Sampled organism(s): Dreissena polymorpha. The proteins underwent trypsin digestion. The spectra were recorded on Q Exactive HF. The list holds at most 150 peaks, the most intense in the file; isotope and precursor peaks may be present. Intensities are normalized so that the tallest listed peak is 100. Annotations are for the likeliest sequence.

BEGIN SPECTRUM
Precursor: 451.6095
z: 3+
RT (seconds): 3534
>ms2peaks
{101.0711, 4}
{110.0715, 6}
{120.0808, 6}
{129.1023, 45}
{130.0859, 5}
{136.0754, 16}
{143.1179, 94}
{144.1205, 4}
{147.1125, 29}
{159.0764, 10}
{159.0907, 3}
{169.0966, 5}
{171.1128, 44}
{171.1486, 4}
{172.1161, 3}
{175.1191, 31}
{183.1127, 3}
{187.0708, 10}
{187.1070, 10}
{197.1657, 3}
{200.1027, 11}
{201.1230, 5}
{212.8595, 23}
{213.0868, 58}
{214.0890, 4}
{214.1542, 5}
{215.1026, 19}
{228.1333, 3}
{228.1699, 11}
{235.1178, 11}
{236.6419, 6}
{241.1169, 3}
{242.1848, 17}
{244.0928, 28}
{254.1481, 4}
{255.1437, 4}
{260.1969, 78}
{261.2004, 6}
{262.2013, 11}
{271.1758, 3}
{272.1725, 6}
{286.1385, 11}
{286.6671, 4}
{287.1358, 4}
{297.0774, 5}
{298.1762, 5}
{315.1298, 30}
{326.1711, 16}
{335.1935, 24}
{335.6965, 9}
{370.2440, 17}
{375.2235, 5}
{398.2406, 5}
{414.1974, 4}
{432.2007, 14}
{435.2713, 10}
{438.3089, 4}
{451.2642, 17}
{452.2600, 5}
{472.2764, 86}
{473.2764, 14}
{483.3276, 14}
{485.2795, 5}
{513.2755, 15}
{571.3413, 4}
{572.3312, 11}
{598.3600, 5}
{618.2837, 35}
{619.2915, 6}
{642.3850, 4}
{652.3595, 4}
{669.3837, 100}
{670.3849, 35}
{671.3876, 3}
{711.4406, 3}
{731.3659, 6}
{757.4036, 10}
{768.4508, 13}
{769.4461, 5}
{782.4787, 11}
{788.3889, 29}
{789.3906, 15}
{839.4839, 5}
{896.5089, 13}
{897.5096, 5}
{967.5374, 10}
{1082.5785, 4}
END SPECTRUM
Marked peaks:
147.1125: y1 +K
260.1969: y2 +I
375.2235: y3 +D
472.2764: y4 +P
236.6419: y4++
571.3413: y5 +V
642.3850: y6 +A
757.4036: y7 +D
242.1848: b2 +LK
370.2440: b3 +Q
483.3276: b4 +I
711.4406: b6 +LD
782.4787: b7 +A
129.1023: y1-H2O
130.0859: y1-NH3
286.1385: int DAV
326.1711: int PDI
101.0711: imm. Q
261.2004: y2 isotope
473.2764: y4 isotope
Possible identities: {"LKQILDAVPDIK": "99%"}
Monoisotopic mass: 1351.8075 Da; Precursor mass error: -0.6 ppm; Intensity explained: 29%; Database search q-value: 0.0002; Residues whose order the peaks leave open: L1-K2
Further peaks fit a co-eluting peptide: LGLWC[+57.0215]PR/2 at m/z 451.24, with b2 171.1128, y1 175.1191, y2 272.1725, y3 432.2007, y4 618.2837, y5 731.3659, y6 788.3889